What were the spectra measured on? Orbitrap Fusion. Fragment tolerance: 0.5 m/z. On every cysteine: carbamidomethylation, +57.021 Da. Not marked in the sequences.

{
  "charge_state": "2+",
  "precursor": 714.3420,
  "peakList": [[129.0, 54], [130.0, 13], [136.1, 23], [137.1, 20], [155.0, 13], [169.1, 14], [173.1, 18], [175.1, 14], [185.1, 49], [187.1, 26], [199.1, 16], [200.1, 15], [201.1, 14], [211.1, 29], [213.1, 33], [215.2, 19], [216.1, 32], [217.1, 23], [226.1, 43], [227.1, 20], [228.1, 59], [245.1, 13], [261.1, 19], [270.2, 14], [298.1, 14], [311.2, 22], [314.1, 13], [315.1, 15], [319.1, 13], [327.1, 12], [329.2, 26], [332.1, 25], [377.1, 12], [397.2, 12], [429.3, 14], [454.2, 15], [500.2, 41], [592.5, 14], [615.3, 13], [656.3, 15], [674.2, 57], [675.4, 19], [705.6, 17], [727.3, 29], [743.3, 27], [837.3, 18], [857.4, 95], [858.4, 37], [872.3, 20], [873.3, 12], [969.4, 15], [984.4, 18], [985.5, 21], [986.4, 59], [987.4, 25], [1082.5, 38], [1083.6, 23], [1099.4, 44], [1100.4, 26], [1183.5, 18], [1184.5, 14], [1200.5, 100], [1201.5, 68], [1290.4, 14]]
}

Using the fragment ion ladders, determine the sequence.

Neutral precursor mass: 1426.669 Da, from m/z 714.3420 at charge 2+.

y-ion ladder, read starting at the C-terminus, from H2O plus a proton (19.018):
y 185.1: +166.1 = an unread stretch
y 314.1: +129.0 = E
y 500.2: +186.1 = W
y 615.3: +115.1 = D
y 743.3: +128.0 = K/Q
y 872.3: +129.0 = E
y 986.4: +114.1 = N
y 1099.4: +113.0 = L/I
y 1200.5: +101.1 = T
Between the last y ion and the whole peptide (MH+): 227.2 = possibly A + R, or K/Q + V, or L/I + N (order not shown)

b series, N-terminal end first, starting from the mass of a proton (1.007):
b2 228.1: +227.1 = possibly A + R, or K/Q + V, or L/I + N (order not shown)
b3 329.2: +101.1 = T

Partial sequence: {227.1}TLNE(K/Q)DWE{166.1}. Read L as L or I.

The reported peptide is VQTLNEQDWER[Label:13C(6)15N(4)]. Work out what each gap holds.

VQ accounts for the 227.1 gap (calc. 227.127).
R[Label:13C(6)15N(4)] accounts for the 166.1 gap (calc. 166.109).
Calculated mass 1426.672 Da; observed 1426.669 Da.

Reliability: secure, 99%
Labelled peaks:
- 1200.5: y9
- 1201.5: y9 isotope
- 986.4: y7
- 228.1: b2
- 185.1: y1
- 1099.4: y8
- 500.2: y3
- 211.1: b2-NH3
- 743.3: y5
- 1100.4: y8 isotope
- 329.2: b3
- 987.4: y7 isotope
- 311.2: b3-H2O
- 872.3: y6
- 1183.5: y9-NH3
- 705.6: precursor-H2O++
- 969.4: y7-NH3
- 1184.5: y9-NH3 isotope
- 615.3: y4
- 314.1: y2
- 873.3: y6 isotope